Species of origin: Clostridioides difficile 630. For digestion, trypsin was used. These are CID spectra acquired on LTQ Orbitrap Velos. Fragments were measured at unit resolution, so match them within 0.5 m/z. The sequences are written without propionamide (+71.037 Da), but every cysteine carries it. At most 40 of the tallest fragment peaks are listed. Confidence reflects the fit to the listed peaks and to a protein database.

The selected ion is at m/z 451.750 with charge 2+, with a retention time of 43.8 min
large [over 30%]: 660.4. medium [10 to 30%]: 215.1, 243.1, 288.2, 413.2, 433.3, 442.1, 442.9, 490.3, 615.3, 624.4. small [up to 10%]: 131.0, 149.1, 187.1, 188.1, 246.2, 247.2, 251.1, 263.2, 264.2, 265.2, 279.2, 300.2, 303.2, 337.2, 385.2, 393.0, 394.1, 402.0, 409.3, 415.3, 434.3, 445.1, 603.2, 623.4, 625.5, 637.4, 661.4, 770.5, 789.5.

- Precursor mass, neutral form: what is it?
  Neutral mass = 2 × (m/z − 1.00728) = 901.485 Da.

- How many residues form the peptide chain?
  Number of residues: 8.

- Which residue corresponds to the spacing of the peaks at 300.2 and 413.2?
  The gap comes to 113.0. The residue that fits is leucine or isoleucine (L/I), residue mass 113.1.

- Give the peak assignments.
  288.2 y2 | 490.3 y4 | 660.4 y6 | 789.5 y7 | 243.1 b2 | 300.2 b3 | 413.2 b4 | 615.3 b6 | 215.1 a2 | 385.2 y3-H2O or a4 | 442.9 precursor-H2O(2+) | 661.4 y6 iso1

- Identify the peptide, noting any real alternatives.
  1. IEGISDLR [99%]

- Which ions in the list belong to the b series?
  b2, b3, b4 and b6.